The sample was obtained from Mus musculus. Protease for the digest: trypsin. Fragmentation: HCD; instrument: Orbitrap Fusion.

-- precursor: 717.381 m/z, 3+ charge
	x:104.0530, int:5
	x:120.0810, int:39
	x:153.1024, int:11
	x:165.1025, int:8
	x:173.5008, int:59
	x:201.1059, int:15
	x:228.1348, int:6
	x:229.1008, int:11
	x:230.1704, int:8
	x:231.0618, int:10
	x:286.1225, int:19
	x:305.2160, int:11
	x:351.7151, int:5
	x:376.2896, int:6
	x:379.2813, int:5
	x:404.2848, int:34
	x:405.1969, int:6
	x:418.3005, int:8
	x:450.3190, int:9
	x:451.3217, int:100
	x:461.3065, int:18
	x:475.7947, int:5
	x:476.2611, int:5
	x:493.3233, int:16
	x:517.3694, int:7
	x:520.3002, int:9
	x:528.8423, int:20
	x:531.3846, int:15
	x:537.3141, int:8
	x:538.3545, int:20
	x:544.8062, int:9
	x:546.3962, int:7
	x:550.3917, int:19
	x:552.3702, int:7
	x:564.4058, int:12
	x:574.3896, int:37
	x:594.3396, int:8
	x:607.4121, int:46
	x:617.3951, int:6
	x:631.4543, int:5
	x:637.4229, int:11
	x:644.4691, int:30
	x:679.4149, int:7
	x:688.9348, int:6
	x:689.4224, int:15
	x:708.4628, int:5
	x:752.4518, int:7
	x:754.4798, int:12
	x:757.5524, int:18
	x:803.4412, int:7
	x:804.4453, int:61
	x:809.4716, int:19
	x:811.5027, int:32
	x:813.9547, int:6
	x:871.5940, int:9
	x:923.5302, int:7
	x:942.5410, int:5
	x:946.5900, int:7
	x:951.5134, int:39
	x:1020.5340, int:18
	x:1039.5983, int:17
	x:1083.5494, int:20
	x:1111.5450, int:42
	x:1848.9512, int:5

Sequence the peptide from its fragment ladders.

Precursor neutral mass is 2149.121 Da (m/z 717.381, charge state 3+).

y ladder (C-terminus first), start = water + proton (19.018):
y1 451.3217: +432.3039 = K(+304.21)
y2 550.3917: +99.0700 = V
y3 607.4121: +57.0204 = G
y4 754.4798: +147.0677 = F
y5 811.5027: +57.0229 = G
y6 942.5410: +131.0383 = M
y7 1039.5983: +97.0573 = P
Intact peptide (MH+) less the final y ion: 1110.53 = residues not identified by this step

The b series is read from the N-terminus and starts from a proton (1.007):
b1 404.2848: +403.2775 = V with the terminal +304.21
b2 461.3065: +57.0217 = G
b3 574.3896: +113.0831 = L/I
b4 689.4224: +115.0328 = a gap consistent with D
b5 804.4453: +115.0229 = D
b6 951.5134: +147.0681 = F
b7 1111.5450: +160.0316 = C(+57.02)

What the steps support is (tmtpro)-VGL[115.0328 Da]DFC(cam)PMGFGVK(tmtpro); they leave the rest open. L stands for leucine or isoleucine, which have the same mass.

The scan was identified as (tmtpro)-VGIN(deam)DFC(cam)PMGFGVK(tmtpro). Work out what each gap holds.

115.0328 = N(deam) (calculated 115.027)
The peptide's calculated mass is 2149.120 Da.

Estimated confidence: high, 99%
Fragment ions:
mz,ion
104.0530,imm M
120.0810,imm F
201.1059,PM-CO internal
229.1008,PM internal
231.0618,N(deam)D internal
286.1225,PMG internal
305.2160,cleaved tag
376.2896,a1
404.2848,b1
451.3217,y1
461.3065,b2
520.3002,y7^2
546.3962,a3
550.3917,y2
574.3896,b3
607.4121,y3
689.4224,b4
754.4798,y4
804.4453,b5
811.5027,y5
942.5410,y6
951.5134,b6
1039.5983,y7
1083.5494,a7
1111.5450,b7